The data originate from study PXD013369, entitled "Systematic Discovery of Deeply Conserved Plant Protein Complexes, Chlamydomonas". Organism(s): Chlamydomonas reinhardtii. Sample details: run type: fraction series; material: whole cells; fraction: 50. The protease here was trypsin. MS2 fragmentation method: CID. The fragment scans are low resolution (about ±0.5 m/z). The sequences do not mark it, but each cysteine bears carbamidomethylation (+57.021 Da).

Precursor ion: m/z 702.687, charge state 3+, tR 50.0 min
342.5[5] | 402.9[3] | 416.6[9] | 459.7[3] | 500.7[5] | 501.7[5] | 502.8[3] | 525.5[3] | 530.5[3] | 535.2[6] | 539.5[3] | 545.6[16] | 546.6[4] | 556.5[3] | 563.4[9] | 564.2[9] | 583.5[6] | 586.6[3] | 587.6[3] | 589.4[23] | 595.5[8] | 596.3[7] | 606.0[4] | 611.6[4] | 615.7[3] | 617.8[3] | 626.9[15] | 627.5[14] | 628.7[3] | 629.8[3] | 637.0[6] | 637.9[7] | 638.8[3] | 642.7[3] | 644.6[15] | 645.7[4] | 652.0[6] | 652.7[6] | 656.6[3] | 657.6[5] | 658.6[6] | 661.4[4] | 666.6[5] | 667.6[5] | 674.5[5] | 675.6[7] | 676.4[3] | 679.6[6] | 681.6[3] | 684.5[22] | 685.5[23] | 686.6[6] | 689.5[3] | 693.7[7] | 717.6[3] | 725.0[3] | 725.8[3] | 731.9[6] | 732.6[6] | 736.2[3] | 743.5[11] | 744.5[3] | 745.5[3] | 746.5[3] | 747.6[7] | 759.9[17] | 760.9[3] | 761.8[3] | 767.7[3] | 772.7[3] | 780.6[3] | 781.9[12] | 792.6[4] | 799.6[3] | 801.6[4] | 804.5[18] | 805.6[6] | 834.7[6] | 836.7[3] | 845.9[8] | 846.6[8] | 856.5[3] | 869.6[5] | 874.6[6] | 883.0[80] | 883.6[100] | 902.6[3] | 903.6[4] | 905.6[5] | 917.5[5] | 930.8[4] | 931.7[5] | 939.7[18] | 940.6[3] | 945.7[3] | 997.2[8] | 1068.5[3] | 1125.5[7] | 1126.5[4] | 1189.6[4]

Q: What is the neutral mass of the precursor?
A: With 1.00728 as the proton mass, (m/z − 1.00728) × 3 = 2105.039 Da.

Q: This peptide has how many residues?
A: It contains 18 residues.

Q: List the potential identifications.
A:
  IDIPANRYDMLCVEGIAR 99%

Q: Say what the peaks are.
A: 416.6 (y4) | 545.6 (y5) | 546.6 (y5 13C) | 589.4 (y15(3+)) | 595.5 (b10(2+)) | 626.9 (y16(3+)) | 627.5 (y6-17) | 644.6 (y6) | 645.7 (y6 13C) | 780.6 (b7) | 781.9 (b13(2+)) | 804.5 (y7) | 805.6 (y7 13C) | 883.0 (y15(2+)) | 939.7 (y16(2+)) | 997.2 (y17(2+))